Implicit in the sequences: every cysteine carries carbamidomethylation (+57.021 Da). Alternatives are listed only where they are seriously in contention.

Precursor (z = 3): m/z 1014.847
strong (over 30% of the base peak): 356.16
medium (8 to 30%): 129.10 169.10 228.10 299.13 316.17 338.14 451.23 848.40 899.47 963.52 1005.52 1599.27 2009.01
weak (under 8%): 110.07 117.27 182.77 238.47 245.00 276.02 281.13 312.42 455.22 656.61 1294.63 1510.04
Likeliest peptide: [Acetyl]-AGGAGVPAFYTPTGYGTLVQEGGSPIKYNK (0.40)
Peak labels:
129.10 → y1-H2O
169.10 → int PA
228.10 → b3
281.13 → b4-H2O
299.13 → b4
316.17 → int PAF
338.14 → b5-H2O
356.16 → b5
455.22 → b6
963.52 → y9
1294.63 → y24^2
2009.01 → y19

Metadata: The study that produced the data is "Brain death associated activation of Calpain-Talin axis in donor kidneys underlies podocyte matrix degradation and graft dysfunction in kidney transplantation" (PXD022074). The sample was taken from Homo sapiens. The study asks whether proteolytic degradation of podocyte cytoskeletal proteins in kidneys donated after brain death relates to post-transplant graft dysfunction. Pooled donor kidney biopsies from suboptimal and good outcome groups were separated by SDS-PAGE, and gel lanes were cut into slices for protein topography and migration analysis (PROTOMAP). Each pool was run in two aliquot lanes. Biopsies homogenised in RIPA with inhibitors; pools of five per outcome separated by SDS-PAGE, lanes cut into horizontal slices, in-gel reduction, alkylation and trypsin digestion; nano-UHPLC-MS/MS on Q Exactive HF, label-free. Sample conditions: run type: fraction series; material: kidney cortex biopsy, pooled; fraction: gel slice 13. The protein sample was treated with trypsin for digestion. The mass spectrometer was Q Exactive HF.